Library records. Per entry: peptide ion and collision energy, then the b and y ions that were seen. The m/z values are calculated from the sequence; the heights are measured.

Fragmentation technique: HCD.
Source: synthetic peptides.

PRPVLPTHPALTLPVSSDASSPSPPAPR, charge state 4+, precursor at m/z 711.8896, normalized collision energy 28
175.119 5 y1
254.161 4 b2
269.161 24 y5²⁺
272.172 5 y2
343.209 3 y3
361.203 15 y7²⁺
404.719 4 y8²⁺
440.262 9 y4
449.767 4 b8²⁺
497.633 8 b14³⁺
498.293 4 b9²⁺
533.811 5 b10²⁺
537.314 23 y5
559.666 9 b16³⁺
563.366 3 b5
590.353 8 b11²⁺
624.346 11 y6
640.877 17 b12²⁺
697.419 74 b13²⁺
721.399 100 y7
745.946 6 b14²⁺
761.467 2 b7
795.480 45 b15²⁺
808.431 18 y8
838.996 8 b16²⁺
895.463 32 y9
898.526 12 b8
940.025 8 b18²⁺
966.500 5 y10
975.544 5 b19²⁺
1062.576 4 b21²⁺
1393.831 4 b13

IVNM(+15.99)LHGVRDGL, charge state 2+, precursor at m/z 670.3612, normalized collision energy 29
132.102 11 y1
213.160 27 b2
327.203 29 b3
377.204 9 y7²⁺
460.251 30 y4
474.238 25 b4
507.263 15 y9²⁺
518.790 17 b9²⁺
559.320 23 y5
564.285 100 y10²⁺
576.303 35 b10²⁺
587.322 15 b5
604.814 8 b11²⁺
613.819 59 y11²⁺
616.341 90 y6
724.381 23 b6
753.400 90 y7
781.403 5 b7
866.484 34 y8
880.471 8 b8
1013.520 7 y9
1036.572 7 b9
1127.563 33 y10

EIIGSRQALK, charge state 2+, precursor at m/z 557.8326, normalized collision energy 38
147.113 32 y1
243.134 37 b2
260.197 10 y2
331.234 3 y3
351.716 1 y6²⁺
356.218 1 b3
380.227 7 y7²⁺
413.239 1 b4
436.769 20 y8²⁺
459.293 3 y4
493.311 4 y9²⁺
615.394 3 y5
656.373 5 b6
702.426 11 y6
759.447 100 y7
784.431 5 b7
872.531 93 y8
968.552 8 b9
985.615 3 y9

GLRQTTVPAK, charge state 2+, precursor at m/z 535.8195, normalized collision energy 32
147.113 31 y1
171.113 1 b2
218.150 13 y2
315.203 100 y3
327.214 3 b3
329.188 2 b6²⁺
378.722 1 b7²⁺
414.271 3 y4
427.248 3 b8²⁺
455.272 1 b4
515.319 1 y5
556.320 2 b5
616.366 1 y6
657.368 17 b6
744.425 1 y7
756.436 98 b7
924.526 22 b9

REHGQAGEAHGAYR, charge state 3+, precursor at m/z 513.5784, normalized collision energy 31
175.119 17 y1
302.154 62 y5²⁺
304.649 44 b5²⁺
337.672 41 y6²⁺
340.167 27 b6²⁺
368.678 31 b7²⁺
433.199 57 b8²⁺
466.241 100 y4
468.718 31 b9²⁺
480.231 18 b4
603.300 75 y5
608.290 20 b5
674.337 34 y6
860.401 18 y8
865.391 43 b8
936.428 61 b9

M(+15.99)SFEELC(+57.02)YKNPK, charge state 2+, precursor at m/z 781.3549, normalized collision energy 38
147.113 23 y1
235.075 72 b2
244.166 100 y2
358.208 53 y3
382.143 49 b3
405.202 2 y6²⁺
461.744 3 y7²⁺
486.303 24 y4
511.186 10 b4
526.266 3 y8²⁺
590.787 3 y9²⁺
640.228 6 b5
649.367 24 y5
664.321 4 y10²⁺
707.837 3 y11²⁺
708.302 1 b11²⁺
753.312 1 b6
809.397 37 y6
913.343 1 b7
922.482 22 y7
1051.524 21 y8
1180.567 14 y9
1327.635 7 y10
1414.667 3 y11

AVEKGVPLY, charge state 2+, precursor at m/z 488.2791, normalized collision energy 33
171.113 15 b2
182.081 86 y1
292.674 1 b6²⁺
295.165 12 y2
300.155 4 b3
341.200 10 b7²⁺
392.218 29 y3
428.250 5 b4
485.272 17 b5
584.340 100 b6
676.403 2 y6
681.393 9 b7
794.477 25 b8
805.445 9 y7

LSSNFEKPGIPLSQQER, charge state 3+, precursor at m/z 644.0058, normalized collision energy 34
175.119 27 y1
201.123 29 b2
304.162 4 y2
324.159 3 y5²⁺
402.198 4 b4
429.227 63 y7²⁺
432.220 7 y3
549.267 4 b5
560.279 12 y4
562.807 6 y10²⁺
626.854 10 y11²⁺
647.311 78 y5
678.309 4 b6
691.375 4 y12²⁺
760.395 32 y6
764.910 5 y13²⁺
806.404 3 b7
821.931 3 y14²⁺
857.448 100 y7
865.447 12 y15²⁺
903.457 2 b8
908.963 12 y16²⁺
960.479 8 b9
1027.553 6 y9
1073.563 8 b10
1124.606 63 y10
1252.701 4 y11